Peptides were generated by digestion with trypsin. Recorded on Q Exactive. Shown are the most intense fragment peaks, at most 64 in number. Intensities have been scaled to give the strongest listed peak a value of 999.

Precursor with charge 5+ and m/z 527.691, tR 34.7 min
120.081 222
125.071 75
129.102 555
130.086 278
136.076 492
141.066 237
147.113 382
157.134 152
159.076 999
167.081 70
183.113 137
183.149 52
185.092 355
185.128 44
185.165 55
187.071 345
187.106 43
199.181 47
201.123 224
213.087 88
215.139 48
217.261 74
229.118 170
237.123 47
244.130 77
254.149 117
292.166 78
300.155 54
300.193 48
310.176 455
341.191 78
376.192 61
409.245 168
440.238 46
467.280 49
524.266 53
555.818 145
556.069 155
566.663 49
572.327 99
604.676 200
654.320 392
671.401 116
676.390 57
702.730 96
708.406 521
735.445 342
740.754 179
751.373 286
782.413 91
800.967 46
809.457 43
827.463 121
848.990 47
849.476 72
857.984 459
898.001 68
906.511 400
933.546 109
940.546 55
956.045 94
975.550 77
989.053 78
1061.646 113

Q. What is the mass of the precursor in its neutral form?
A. With 1.00728 as the proton mass, (m/z − 1.00728) × 5 = 2633.419 Da.

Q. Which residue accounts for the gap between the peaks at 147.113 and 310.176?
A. Spacing 163.063 -> tyrosine (Y), residue mass 163.063.

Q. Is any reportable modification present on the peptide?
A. None.

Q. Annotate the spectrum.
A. 147.113 -> y1 +K, 310.176 -> y2 +Y, 409.245 -> y3 +V, 524.266 -> y4 +D, 975.550 -> y8, 671.401 -> y11²⁺ +PLR, 735.445 -> y12²⁺ +K, 708.406 -> y18³⁺, 740.754 -> y19³⁺ +P, 187.071 -> b2 +DA, 300.155 -> b3 +I, 129.102 -> y1-H2O, 130.086 -> y1-NH3, 292.166 -> y2-H2O, 159.076 -> a2, 157.134 -> int AI-CO, 167.081 -> int PS-H2O, 185.092 -> int PS, 185.128 -> int AI, 201.123 -> int ID-CO, 213.087 -> int DP, 229.118 -> int ID, 244.130 -> int DK, 341.191 -> int PSR, 654.320 -> int PSRPTD, 136.076 -> immonium Y

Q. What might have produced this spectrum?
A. DAIDPPSRPTDKPLRLPLQDVYK
Reliability: confident

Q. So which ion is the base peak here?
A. The signal at m/z 159.076 is annotated a2: the first 2 residues (DA), charge 1+, minus CO.

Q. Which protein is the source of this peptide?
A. Elongation factor 1-alpha (AA0117_g7114, A0A177DU31, Alternaria alternata), residues 230 to 252 (shared; other genes: 11).

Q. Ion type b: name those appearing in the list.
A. b2 and b3.